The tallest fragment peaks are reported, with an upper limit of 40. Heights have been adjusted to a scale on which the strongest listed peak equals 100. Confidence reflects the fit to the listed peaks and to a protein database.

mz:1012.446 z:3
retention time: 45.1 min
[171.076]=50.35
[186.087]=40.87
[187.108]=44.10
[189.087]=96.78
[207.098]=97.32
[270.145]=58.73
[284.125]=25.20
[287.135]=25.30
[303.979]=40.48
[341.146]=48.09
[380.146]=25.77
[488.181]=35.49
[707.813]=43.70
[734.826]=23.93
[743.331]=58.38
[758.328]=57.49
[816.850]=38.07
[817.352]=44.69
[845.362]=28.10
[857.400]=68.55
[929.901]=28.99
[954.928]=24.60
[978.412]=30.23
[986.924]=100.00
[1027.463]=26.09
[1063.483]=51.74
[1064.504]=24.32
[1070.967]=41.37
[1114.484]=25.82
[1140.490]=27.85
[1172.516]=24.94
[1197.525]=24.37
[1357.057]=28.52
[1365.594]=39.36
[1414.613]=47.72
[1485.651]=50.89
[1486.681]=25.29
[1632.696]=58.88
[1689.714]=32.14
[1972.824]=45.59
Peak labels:
207.098 y2
1063.483 y11
380.146 b3
1172.516 b11
1414.613 b13
707.813 b13^2
1485.651 b14
743.331 b14^2
1632.696 b15
816.850 b15^2
1689.714 b16
845.362 b16^2
1972.824 b19
986.924 b19^2
1070.967 b21^2
1114.484 b22^2
1365.594 b27^2
189.087 y2-H2O
734.826 b14-NH3^2
978.412 b19-NH3^2
1357.057 b27-NH3^2
186.087 int(GQ)
187.108 int(VS)
284.125 int(PAD)
287.135 int(TGQ)
341.146 int(GPAD)
817.352 b15^2 iso1
Top hit: YTDLPHGATSENQAM[Oxidation]GPADPASESTGQVST (prob. 90%)
Formula: C124H191N35O52S; Theoretical neutral mass: 3034.3098 Da; Share of listed intensity explained: 71%; Cleavages seen: 11 of 29; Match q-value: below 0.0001; Neutral mass: 3034.316 Da; Residues the ladder does not order: Y1-D3, L4-E11, N12-Q13, P17-D19, P20-A21, E23-Q27, S29-T30

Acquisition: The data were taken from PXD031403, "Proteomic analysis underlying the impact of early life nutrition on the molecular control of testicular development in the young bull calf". The biological source of the sample is Bos taurus. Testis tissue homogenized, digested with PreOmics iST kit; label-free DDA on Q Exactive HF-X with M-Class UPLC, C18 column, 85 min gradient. Sample details: material: testes parenchyma. Proteolysis: trypsin. The data were collected using HCD fragmentation.